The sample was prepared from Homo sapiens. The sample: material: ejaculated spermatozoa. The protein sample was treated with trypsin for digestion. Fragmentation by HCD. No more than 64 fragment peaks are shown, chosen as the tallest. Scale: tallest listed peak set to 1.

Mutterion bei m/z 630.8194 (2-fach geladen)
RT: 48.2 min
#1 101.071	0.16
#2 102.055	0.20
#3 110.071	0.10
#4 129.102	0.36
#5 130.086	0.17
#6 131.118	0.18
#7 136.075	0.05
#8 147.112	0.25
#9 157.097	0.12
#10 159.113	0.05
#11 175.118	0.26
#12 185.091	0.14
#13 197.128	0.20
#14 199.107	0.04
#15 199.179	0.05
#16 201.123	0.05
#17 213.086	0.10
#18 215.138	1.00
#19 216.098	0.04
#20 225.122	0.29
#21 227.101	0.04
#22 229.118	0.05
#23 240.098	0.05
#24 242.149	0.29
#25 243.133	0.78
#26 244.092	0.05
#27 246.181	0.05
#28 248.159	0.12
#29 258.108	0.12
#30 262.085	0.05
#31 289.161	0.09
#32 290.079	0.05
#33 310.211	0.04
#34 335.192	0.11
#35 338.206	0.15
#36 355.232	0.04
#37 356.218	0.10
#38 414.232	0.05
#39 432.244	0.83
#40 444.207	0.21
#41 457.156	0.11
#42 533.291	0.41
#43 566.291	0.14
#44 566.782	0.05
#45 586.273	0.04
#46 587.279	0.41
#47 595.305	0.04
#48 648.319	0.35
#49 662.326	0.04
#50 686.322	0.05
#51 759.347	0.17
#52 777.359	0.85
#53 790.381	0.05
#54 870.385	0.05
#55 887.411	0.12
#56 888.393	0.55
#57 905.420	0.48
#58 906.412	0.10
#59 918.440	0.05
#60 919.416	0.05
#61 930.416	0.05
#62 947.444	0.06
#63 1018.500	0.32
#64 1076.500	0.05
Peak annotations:
147.112  y1 +K
248.159  y2 +T
335.192  y3 +S
432.244  y4 +P
533.291  y5 +T
648.319  y6 +D
777.359  y7 +E
905.420  y8 +Q
1018.500  y9 +L
566.291  y10++ +L
243.133  b2 +EL
356.218  b3 +L
129.102  y1-H2O
130.086  y1-NH3
414.232  y4-H2O
759.347  y7-H2O
887.411  y8-H2O
888.393  y8-NH3
444.207  y8-H2O++
225.122  b2-H2O
338.206  b3-H2O
595.305  b5-H2O
102.055  a1
215.138  a2
157.097  PS-CO internal
185.091  PS internal
199.107  TP internal
240.098  QE-H2O internal
242.149  LQ internal
258.108  QE internal
355.232  LLQ internal
101.071  imm Q
Assignment: ELLQEDTPSTK
Confidence: 0.99
Share of listed intensity explained: 77%
Precursor neutral mass: 1259.624 Da